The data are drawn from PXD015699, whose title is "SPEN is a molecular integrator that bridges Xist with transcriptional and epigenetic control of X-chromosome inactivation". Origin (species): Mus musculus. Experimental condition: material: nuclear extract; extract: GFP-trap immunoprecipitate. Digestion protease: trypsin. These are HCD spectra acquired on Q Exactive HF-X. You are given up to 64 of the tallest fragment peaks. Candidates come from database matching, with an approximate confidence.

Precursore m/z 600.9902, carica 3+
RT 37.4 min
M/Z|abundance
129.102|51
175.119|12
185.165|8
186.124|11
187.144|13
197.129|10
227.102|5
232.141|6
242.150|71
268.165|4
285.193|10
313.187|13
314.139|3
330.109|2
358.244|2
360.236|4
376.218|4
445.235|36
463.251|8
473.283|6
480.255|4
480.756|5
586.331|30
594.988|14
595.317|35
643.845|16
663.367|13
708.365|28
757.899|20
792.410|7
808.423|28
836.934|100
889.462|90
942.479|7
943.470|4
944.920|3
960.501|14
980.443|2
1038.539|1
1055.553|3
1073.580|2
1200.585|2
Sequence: KGTVEDVISRNEIQGR
Posterior probability: 99%
Modifications: none; Molecular formula: C74H129N25O27; Mass error: -0.1 ppm; Share of listed intensity explained: 55%; Bond coverage: 10 of 15; Source protein: NF-kappa-B-repressing factor (Nkrf, Q8BY02); Neutral mass: 1799.949 Da
Peak identities: 175.12 is y1 | 186.12 is b2 | 232.14 is y2 | 242.15 is int. IQ | 473.28 is y4 | 480.26 is y8(2+) | 586.33 is y10(2+) | 594.99 is prec-H2O(3+) | 595.32 is prec-NH3(3+) | 643.85 is y11(2+) | 708.37 is y12(2+) | 757.90 is y13(2+) | 808.42 is y14(2+) | 836.93 is y15(2+) | 942.48 is y8-NH3 | 1055.55 is y9-NH3